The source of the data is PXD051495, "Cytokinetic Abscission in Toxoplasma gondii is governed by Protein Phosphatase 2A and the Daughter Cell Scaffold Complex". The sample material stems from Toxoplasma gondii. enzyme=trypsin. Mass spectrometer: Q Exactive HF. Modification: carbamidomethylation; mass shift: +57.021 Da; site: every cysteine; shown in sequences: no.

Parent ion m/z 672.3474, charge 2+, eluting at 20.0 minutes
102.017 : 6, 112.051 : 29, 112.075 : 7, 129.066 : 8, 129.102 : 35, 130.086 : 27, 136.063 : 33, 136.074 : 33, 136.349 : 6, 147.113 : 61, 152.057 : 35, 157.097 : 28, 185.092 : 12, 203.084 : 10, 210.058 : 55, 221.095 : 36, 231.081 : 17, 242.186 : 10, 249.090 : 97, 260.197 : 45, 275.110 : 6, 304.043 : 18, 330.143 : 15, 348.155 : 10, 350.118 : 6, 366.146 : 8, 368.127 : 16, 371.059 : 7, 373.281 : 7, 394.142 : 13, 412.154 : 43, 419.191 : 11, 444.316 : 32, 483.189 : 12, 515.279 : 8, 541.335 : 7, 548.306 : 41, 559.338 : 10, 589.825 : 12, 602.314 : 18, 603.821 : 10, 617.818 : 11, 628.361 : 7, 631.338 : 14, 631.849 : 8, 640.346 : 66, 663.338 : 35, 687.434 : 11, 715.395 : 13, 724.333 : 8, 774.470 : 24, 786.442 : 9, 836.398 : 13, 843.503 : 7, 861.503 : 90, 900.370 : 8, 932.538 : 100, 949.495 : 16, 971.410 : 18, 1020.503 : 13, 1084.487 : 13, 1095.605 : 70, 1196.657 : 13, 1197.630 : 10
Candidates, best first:
1) M(ox)TYASSKDALLK (0.99)
Mass error: -0.0 ppm | Matched intensity: 70% | Stretches of unproven order: none
Fragment ions:
932.538	y9
249.090	b2
861.503	y8
1095.605	y10
640.346	prec-CH4SO++
147.113	y1
260.197	y2
412.154	b3
548.306	y10++
221.095	a2
663.338	prec-H2O++
129.102	y1-H2O
136.074	Y immonium
444.316	y4
130.086	y1-NH3
774.470	y7
971.410	b9
231.081	b2-H2O
1196.657	y11
394.142	b3-H2O
1020.503	b10-CH4SO
1084.487	b10
589.825	y11-H2O++
483.189	b4
185.092	b2-CH4SO
419.191	b4-CH4SO
687.434	y6
348.155	b3-CH4SO
242.186	y2-H2O
559.338	y5
900.370	b8
541.335	y5-H2O
843.503	y8-H2O
373.281	y3